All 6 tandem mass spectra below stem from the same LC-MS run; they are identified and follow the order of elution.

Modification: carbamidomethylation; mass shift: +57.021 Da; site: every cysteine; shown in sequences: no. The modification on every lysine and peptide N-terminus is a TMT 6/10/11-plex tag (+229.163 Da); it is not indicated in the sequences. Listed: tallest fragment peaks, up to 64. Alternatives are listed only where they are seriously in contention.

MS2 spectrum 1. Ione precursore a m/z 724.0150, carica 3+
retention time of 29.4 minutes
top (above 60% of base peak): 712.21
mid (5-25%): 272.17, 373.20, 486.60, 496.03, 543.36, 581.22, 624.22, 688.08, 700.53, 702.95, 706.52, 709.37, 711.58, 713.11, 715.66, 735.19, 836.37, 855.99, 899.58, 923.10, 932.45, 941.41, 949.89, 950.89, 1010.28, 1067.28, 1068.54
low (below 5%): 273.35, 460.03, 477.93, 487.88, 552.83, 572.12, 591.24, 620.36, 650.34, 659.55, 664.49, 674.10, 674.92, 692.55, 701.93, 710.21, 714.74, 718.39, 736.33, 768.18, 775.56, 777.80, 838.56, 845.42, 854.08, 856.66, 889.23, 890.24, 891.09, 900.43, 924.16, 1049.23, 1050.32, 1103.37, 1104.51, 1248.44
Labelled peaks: y2 +PR 272.17, y3 +T 373.20, y5 +CS 620.36, y6 +D 735.19, y7 +T 836.37, y9 +SS 1010.28, y10 +G 1067.28, b10(2+) 581.22, b11(2+) +S 624.22, b15(2+) 855.99, b17(2+) +ST 949.89, b9-18(2+) 543.36, b13-18(2+) 709.37, b17-18(2+) or b17-17(2+) 941.41, y6 iso1 736.33
Candidate peptides:
  AQSASSQTLGSSTDCSTPR (prob. 0.90)
Calculated monoisotopic mass: 2169.0171 Da
Precursor error: +2.8 ppm
Bond coverage: 9 of 18
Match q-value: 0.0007
Protein: Transmembrane protein 266 (Tmem266, Q8BZB3)
Protein positions: 402-420
Precursor neutral mass: 2169.023 Da

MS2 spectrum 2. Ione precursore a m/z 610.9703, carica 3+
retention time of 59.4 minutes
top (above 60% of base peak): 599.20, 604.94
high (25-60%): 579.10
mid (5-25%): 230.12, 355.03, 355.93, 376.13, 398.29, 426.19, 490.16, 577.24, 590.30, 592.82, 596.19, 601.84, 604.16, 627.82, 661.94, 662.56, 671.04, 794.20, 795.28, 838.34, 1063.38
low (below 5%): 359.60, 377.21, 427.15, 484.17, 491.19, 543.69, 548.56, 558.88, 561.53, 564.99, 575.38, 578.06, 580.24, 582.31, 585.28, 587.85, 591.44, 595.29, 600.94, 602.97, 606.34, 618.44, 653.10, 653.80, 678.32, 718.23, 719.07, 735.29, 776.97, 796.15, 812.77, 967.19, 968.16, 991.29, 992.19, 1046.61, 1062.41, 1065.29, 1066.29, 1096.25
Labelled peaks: y1 +K 376.13, y2 +N 490.16, y3 +S 577.24, y4 +T 678.32, y5 +G 735.29, b5 838.34, b6 +E 967.19, b6(2+) 484.17, b7 +E 1096.25, b9(2+) +GT 627.82, precursor-18(3+) 604.94, y1 iso1 377.21, y2 iso1 491.19, y3 iso1 578.06, b6 iso1 968.16
Candidate peptides:
  GCDYLEEGTSNK (prob. 0.99)
Calculated monoisotopic mass: 1829.8871 Da
Precursor error: +1.1 ppm
Bond coverage: 7 of 11
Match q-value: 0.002
Protein: Sentrin-specific protease 7 (Senp7, Q8BUH8)
Protein positions: 265-276
Precursor neutral mass: 1829.889 Da

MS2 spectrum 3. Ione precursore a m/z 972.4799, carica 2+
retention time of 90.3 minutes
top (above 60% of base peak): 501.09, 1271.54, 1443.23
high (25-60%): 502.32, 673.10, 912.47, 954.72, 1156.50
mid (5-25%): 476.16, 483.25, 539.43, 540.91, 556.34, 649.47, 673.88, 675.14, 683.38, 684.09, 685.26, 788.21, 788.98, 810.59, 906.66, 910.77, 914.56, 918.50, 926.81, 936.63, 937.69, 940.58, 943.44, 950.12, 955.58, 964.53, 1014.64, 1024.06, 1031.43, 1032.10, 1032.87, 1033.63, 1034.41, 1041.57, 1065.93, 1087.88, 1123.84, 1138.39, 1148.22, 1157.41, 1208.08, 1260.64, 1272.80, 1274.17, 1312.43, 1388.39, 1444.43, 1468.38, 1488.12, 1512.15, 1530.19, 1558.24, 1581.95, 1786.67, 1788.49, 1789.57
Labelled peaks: y5 501.09, y7 +GD 673.10, y8 +D 788.21, y10 +ED 1032.10, y14 1388.39, b3 +NLV 556.34, b5 +GA 684.09, b7 +LD 912.47, b8 +E 1041.57, b9 +D 1156.50, b10 +D 1271.54, y5-18 483.25, b3-17 539.43, b9-18 1138.39, b9 iso1 1157.41
Candidate peptides:
  NLVGALDEDDGDSPAAR (prob. 0.99)
Calculated monoisotopic mass: 1942.9435 Da
Precursor error: +0.9 ppm
Bond coverage: 7 of 16
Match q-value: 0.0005
Protein: Ankyrin repeat domain-containing protein SOWAHC (Sowahc, Q8C0J6)
Protein positions: 379-395
Precursor neutral mass: 1942.945 Da

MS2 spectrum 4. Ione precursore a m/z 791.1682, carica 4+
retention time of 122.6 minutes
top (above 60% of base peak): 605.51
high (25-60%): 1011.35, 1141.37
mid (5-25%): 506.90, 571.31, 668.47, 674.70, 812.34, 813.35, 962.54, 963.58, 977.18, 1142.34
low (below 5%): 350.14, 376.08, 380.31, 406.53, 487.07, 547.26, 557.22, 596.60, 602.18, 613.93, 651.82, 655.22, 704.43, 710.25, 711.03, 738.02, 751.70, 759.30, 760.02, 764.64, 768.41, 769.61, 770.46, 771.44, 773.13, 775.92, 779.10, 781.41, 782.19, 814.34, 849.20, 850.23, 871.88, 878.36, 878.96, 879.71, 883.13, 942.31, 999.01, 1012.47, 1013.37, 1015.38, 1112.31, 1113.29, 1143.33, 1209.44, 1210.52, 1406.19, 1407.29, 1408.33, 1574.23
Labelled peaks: y10 1015.38, y11 +P 1112.31, y12 +P 1209.44, y12(2+) 605.51, y14(2+) +PL 710.25, y18(2+) 878.36, y20(2+) +PA 962.54, y21(2+) +P 1011.35, b2 +EQ 487.07, b6 849.20, b8 +YE 1141.37, b8(2+) 571.31, b15(2+) 871.88, b6 iso1 850.23, y11 iso1 1113.29, b8 iso1 1142.34, y12 iso1 1210.52
Candidate peptides:
  EQPPPAYEPPAPAPAPLPPPSAPSVQSSR (prob. 0.90)
Calculated monoisotopic mass: 3160.6396 Da
Precursor error: +1.3 ppm
Bond coverage: 9 of 28
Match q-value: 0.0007
Protein: Secretory carrier-associated membrane protein (Scamp3, Q3UXS0)
Protein positions: 48-76
Precursor neutral mass: 3160.644 Da

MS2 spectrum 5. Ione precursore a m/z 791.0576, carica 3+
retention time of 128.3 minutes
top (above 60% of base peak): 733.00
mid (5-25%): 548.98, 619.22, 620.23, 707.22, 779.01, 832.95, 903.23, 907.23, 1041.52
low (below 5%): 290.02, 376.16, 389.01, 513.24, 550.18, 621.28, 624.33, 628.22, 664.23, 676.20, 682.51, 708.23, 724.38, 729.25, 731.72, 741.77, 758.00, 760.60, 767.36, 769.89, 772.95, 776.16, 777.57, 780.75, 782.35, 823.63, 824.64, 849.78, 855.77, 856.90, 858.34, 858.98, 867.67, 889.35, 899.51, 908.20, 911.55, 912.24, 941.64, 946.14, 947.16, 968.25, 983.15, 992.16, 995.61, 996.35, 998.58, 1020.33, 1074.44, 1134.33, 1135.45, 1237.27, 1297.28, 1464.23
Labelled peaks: y2 +DR 290.02, y3 +V 389.01, y4 +C 548.98, y5 +A 620.23, y6 +S 707.22, y8 +IS 907.23, b3 +ALV 513.24, b5 +DT 729.25, b9(2+) 619.22, b10(2+) +N 676.20, b11(2+) +L 733.00, b13(2+) +IS 832.95, b16(2+) +SAC 992.16, b17(2+) +V 1041.52, y7-18 776.16, y8-18 889.35, b15-18(2+) 903.23, y5 iso1 621.28, y6 iso1 708.23, y8 iso1 908.20
Candidate peptides:
  ALVDTGCQYNLISSACVDR (prob. 0.99)
Calculated monoisotopic mass: 2370.1511 Da
Precursor error: -0.0 ppm
Bond coverage: 10 of 18
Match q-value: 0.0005
Protein: Nuclear receptor-interacting protein 3 (Nrip3, Q9JJR9)
Protein positions: 120-138
Precursor neutral mass: 2370.151 Da

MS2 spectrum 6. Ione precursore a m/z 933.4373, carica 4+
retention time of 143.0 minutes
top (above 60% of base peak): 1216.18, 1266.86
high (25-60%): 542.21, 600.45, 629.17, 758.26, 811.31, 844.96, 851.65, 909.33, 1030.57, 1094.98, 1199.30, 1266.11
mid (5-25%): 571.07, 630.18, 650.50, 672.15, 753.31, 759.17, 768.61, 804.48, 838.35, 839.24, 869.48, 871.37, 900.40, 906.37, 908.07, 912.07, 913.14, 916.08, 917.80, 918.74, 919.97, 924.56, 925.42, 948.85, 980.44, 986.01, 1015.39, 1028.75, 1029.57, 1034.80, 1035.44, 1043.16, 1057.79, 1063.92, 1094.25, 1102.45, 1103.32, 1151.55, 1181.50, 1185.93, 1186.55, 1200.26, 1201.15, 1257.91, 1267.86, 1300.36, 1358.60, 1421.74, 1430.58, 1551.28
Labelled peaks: y5 542.21, y6 +S 629.17, y7 +E 758.26, y8 +L 871.37, y11 +SGS 1102.45, y12 +P 1199.30, y12(2+) 600.45, y13 +T 1300.36, b11(2+) 753.31, b13(2+) +PV 851.65, b16(2+) +DGW 1030.57, b17(2+) +Q 1094.98, b18(2+) +N 1151.55, b19(2+) +E 1216.18, b20(2+) +T 1266.86, b22(2+) +PS 1358.60, b24(2+) +GS 1430.58, y12-18 1181.50, y18-18(2+) 948.85, b24-18(2+) 1421.74, b20-17(2+) or b20-18(2+) 1257.91, y6 iso1 630.18, y7 iso1 759.17, y12 iso1 1200.26
Candidate peptides:
  SFADENNVFHDPVDGWQNETPSGSLESPAQAR (prob. 0.90)
Calculated monoisotopic mass: 3729.7135 Da
Precursor error: +1.8 ppm
Bond coverage: 13 of 31
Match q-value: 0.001
Precursor neutral mass: 3729.720 Da

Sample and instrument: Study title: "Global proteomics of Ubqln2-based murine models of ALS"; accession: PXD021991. Species listed for the study: Homo sapiens and Mus musculus. Conditions of this sample: material: hippocampus; tmt channels: Ubqln2 knockout and wild type littermates mixed; method: TMT10-plex SPS-MS3, Orbitrap Fusion; fraction: 8. Peptides were generated by digestion with trypsin. Fragment ions were generated by CID. Low-resolution MS/MS; allow 0.5 m/z on fragment masses.